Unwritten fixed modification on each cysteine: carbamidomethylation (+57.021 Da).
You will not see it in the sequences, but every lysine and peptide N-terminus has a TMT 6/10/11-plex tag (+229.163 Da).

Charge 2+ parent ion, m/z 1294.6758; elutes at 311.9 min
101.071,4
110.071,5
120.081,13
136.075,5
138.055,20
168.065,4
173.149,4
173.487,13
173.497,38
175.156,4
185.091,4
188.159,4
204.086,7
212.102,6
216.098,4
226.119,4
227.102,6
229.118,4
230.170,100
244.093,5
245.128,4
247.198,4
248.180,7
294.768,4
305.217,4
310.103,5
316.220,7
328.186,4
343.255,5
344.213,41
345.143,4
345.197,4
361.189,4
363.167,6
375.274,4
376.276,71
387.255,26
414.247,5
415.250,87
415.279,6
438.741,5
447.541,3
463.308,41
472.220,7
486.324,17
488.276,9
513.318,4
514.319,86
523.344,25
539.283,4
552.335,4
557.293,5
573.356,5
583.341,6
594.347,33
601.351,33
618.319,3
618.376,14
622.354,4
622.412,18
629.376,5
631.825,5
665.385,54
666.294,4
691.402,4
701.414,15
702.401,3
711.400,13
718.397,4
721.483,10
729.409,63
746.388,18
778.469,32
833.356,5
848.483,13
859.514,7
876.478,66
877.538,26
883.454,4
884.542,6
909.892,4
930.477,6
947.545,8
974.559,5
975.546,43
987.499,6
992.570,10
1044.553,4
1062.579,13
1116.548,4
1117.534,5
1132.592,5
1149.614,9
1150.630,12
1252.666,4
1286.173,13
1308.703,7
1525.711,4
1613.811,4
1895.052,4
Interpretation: NAVSQFVSSMSASADVLAMSK
Reliability: 99%
Modifications: only the fixed ones; Elemental formula: C105[13C]8H188N26[15N]2O36S2; Precursor error: -0.8 ppm; Matched intensity: 71%
Assigned peaks: 230.170 tag ion | 415.250 b2+ | 514.319 b3+ | 376.276 y1+ | 876.478 b6+ | 729.409 b5+ | 665.385 y4+ | 975.546 b7+ | 463.308 y2+ | 344.213 b1+ | 601.351 b4+ | 594.347 y3+ | 778.469 y5+ | 877.538 y6+ | 387.255 a2+ | 486.324 a3+ | 701.414 a5+ | 711.400 b5-H2O+ | 1062.579 b8+ | 1286.173 precursor-NH3++ | 120.081 F immonium | 848.483 a6+ | 1150.630 y9+ | 992.570 y7+ | 1149.614 b9+ | 947.545 a7+ | 316.220 a1+ | 1308.703 y11+ | 583.341 b4-H2O+ | 930.477 y16++ | 363.167 internal SQF | 573.356 a4+ | 1132.592 b9-NH3+ | 974.559 y7-H2O+ | 1613.811 y14+ | 101.071 Q immonium | 216.098 internal SQ | 345.143 internal ASAD | 328.186 internal DVL

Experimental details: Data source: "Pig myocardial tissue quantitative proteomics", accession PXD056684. Species of origin: Sus scrofa domesticus. Recorded for this sample: strain: Large White; material: myocardial tissue. Protein cleavage by trypsin. The spectra come from Orbitrap Fusion, and fragmentation was by HCD.